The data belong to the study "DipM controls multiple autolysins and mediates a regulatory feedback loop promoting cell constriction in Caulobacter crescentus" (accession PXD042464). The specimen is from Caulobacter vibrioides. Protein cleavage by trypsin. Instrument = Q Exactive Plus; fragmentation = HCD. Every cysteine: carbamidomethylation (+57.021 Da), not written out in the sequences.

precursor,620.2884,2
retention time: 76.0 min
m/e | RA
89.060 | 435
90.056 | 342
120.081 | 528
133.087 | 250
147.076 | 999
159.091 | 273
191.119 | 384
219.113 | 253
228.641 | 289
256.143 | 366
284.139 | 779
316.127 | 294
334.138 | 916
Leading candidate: AFDFLSPWEGA 60%
Fragment ions:
m/z 90.056: y1+
m/z 120.081: imm F
m/z 147.076: y2+
m/z 159.091: imm W
m/z 191.119: a2+
m/z 219.113: b2+
m/z 256.143: PW-CO internal
m/z 284.139: PW internal
m/z 316.127: b3-H2O+
m/z 334.138: b3+